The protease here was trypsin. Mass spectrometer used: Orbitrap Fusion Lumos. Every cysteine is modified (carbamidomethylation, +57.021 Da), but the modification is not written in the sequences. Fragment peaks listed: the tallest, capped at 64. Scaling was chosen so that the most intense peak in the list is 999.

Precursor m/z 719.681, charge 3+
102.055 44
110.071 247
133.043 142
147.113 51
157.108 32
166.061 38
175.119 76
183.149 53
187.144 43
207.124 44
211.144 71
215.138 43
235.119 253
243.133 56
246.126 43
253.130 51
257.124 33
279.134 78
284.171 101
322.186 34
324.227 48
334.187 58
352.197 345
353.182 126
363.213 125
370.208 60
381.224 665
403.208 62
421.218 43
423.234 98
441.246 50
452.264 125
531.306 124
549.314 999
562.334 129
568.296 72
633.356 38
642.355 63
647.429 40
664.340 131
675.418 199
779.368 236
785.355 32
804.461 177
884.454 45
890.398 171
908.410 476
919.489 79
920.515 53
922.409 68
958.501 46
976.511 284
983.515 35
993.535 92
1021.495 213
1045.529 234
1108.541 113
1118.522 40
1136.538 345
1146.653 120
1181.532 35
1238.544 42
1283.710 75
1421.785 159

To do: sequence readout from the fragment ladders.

A neutral mass of 2156.021 Da follows from the precursor at m/z 719.681 with charge 3+.

y ions: C-terminus first, starting mass water plus a proton (19.018):
y1 147.113: +128.095 = K
y2 284.171: +137.058 = H
y3 381.224: +97.053 = P
y4 452.264: +71.040 = A
y5 549.314: +97.050 = P
y6 664.340: +115.026 = D
y7 779.368: +115.028 = D
y8 908.410: +129.042 = E
y9 1021.495: +113.085 = L/I
y10 1181.532: +160.037 = C(+57.02)
y11 1238.544: +57.012 = G
Last y ion to whole peptide (MH+): 918.48 = an unassigned stretch

In the b series, reading runs from the N-terminus and begins at a proton (1.007):
b2 215.138: +214.131 = a gap that could be L/I + T
b3 352.197: +137.059 = H
b5 562.334: +210.137 = a gap that could be L/I + P
b6 675.418: +113.084 = L/I
b7 804.461: +129.043 = E
b8 919.489: +115.028 = D
b9 976.511: +57.022 = G
b10 1136.538: +160.027 = C(+57.02)

The steps fix [214.131]H[210.137]LEDGCLEDDPAPHK, where a mass stands for residues that they leave open. Read L as L or I.

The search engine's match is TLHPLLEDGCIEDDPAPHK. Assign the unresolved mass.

214.131 Da is TL, whose residues add up to 214.132.
210.137 Da is PL, whose residues add up to 210.137.
The whole peptide comes to 2156.021 Da, against 2156.021 measured.

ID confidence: 99%
Fragment annotation:
- 102.055: imm(E)
- 110.071: imm(H)
- 133.043: imm(C(cam))
- 147.113: y1
- 183.149: internal PL-CO
- 187.144: a2
- 207.124: internal HP-CO
- 211.144: internal PL
- 215.138: b2
- 235.119: internal HP
- 243.133: internal LE
- 284.171: y2
- 324.227: internal PLL
- 334.187: b3-H2O
- 352.197: b3
- 363.213: y3-H2O
- 381.224: y3
- 403.208: internal PAPH
- 452.264: y4
- 549.314: y5
- 562.334: b5
- 568.296: internal PLLED
- 664.340: y6
- 675.418: b6
- 779.368: y7
- 804.461: b7
- 890.398: y8-H2O
- 908.410: y8
- 919.489: b8
- 958.501: b9-H2O
- 976.511: b9
- 1021.495: y9
- 1108.541: a10
- 1118.522: b10-H2O
- 1136.538: b10
- 1181.532: y10
- 1238.544: y11